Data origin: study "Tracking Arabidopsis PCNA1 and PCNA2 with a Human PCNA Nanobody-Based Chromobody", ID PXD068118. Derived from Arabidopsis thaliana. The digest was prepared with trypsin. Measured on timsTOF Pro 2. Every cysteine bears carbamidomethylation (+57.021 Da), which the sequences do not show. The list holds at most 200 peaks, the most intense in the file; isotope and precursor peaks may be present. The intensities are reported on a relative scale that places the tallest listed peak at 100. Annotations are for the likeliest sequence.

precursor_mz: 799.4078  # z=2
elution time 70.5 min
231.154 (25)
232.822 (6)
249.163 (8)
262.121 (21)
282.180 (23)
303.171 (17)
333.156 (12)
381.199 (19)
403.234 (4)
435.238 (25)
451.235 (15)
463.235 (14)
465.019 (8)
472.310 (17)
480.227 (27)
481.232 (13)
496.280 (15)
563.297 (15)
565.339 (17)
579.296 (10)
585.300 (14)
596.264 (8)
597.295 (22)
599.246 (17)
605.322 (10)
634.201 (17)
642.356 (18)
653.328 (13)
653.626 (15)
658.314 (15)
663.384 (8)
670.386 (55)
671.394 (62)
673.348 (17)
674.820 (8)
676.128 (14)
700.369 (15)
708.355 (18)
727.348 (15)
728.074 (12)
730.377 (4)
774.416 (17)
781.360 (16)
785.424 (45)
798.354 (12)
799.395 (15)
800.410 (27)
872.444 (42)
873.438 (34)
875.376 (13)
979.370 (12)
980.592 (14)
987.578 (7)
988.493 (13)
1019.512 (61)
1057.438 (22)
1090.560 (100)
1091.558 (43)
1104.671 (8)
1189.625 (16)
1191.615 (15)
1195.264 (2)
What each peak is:
y3 +IDR: 403.234
y6 +PAV: 670.386
y7 +D: 785.424
y8 +S: 872.444
y9 +F: 1019.512
y10 +A: 1090.560
y11 +V: 1189.625
b3 +GFG: 262.121
b6 +FVA: 579.296
b7-H2O: 708.355
FGFV internal: 451.235
PAVID internal: 496.280
y10 iso1: 1091.558
Suggested sequence: GFGFVAFSDPAVIDR
Estimated probability: 99%
Formula: C75H108N18O21 | Calculated mass: 1596.7936 Da | Mass error: +4.6 ppm | Explained intensity: 36% | Bonds covered: 8 of 14 | Order taken from the database: G1-G3, P10-V12, I13-R15